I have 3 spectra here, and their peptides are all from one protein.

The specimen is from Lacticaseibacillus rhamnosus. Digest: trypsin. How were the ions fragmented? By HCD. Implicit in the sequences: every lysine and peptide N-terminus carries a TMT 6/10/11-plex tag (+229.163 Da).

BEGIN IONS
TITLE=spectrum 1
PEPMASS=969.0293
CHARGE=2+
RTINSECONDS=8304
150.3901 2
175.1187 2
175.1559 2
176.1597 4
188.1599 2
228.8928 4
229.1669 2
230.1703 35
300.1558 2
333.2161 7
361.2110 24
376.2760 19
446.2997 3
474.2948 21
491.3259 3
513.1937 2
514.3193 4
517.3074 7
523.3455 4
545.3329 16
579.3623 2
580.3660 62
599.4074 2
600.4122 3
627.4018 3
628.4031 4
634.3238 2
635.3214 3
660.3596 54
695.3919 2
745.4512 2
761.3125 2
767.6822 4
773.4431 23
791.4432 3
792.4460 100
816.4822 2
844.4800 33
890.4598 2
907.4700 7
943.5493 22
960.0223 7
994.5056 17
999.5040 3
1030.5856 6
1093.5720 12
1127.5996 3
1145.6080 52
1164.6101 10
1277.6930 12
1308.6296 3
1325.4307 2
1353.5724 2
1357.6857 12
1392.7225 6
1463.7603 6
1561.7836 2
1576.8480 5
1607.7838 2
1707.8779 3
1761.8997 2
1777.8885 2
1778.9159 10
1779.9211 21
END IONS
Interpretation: MLADLAVSDPDGFK, very high, 99%
What each peak is: 230.1703 whole tag, 300.1558 internal LAD, 333.2161 a1, 361.2110 b1, 376.2760 y1, 446.2997 a2, 474.2948 b2, 523.3455 y2, 545.3329 b3, 580.3660 y3, 660.3596 b4, 695.3919 y4, 745.4512 a5, 773.4431 b5, 792.4460 y5, 816.4822 a6, 844.4800 b6, 907.4700 y6, 943.5493 b7, 960.0223 parent-18^2+, 994.5056 y7, 1030.5856 b8, 1093.5720 y8, 1127.5996 b9-18, 1145.6080 b9, 1164.6101 y9, 1277.6930 y10, 1357.6857 b11, 1392.7225 y11, 1463.7603 y12, 1561.7836 b13, 1576.8480 y13

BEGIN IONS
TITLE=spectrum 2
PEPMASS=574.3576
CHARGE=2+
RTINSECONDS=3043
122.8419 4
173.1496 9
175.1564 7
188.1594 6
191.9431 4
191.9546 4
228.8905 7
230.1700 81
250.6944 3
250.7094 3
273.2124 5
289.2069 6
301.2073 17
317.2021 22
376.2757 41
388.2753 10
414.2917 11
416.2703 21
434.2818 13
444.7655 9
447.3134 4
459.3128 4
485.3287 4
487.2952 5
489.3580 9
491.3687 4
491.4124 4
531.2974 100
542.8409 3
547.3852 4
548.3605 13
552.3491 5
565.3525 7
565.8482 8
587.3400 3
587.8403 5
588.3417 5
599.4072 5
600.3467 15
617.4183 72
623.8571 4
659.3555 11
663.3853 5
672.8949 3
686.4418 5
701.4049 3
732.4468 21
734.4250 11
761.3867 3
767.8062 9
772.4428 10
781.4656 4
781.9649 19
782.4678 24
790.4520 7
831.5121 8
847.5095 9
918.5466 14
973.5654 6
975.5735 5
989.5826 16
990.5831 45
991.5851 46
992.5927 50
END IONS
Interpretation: ALADTAK, very high, 99%
What each peak is: 230.1700 whole tag, 273.2124 a1, 301.2073 b1, 376.2757 y1, 414.2917 b2, 447.3134 y2, 485.3287 b3, 548.3605 y3, 565.3525 parent-18^2+, 565.8482 parent-17^2+, 663.3853 y4, 701.4049 b5, 734.4250 y5, 772.4428 b6, 847.5095 y6

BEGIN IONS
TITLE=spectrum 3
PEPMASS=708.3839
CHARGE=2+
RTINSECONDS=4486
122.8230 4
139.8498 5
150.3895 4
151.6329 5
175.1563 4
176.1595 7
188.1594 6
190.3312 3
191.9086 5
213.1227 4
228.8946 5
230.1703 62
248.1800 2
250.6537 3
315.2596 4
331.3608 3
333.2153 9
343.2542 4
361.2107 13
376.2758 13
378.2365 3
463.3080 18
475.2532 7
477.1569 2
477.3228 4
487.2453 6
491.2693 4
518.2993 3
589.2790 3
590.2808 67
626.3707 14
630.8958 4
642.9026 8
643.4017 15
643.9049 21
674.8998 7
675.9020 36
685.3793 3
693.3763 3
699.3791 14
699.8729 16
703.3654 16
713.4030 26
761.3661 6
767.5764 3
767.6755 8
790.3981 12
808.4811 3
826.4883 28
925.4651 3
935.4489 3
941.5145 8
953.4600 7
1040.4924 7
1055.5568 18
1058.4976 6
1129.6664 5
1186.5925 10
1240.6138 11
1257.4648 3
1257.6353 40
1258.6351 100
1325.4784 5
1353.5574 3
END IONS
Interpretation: MNDISYSK, very high, 99%
What each peak is: 230.1703 whole tag, 333.2153 a1, 361.2107 b1, 376.2758 y1, 463.3080 y2, 475.2532 b2, 590.2808 b3, 626.3707 y3, 699.3791 parent-18^2+, 699.8729 parent-17^2+, 703.3654 b4, 713.4030 y4, 790.3981 b5, 808.4811 y5-18, 826.4883 y5, 925.4651 a6, 935.4489 b6-18, 941.5145 y6, 953.4600 b6, 1040.4924 b7, 1055.5568 y7

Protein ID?
Large ribosomal subunit protein bL20 (rplT, A0A0E3CQW6).

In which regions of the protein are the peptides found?
MNDISYSK (71-78), MLADLAVSDPDGFK (94-107), ALADTAK (108-114).

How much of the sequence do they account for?
Covered: 29 of 118 residues = 25%.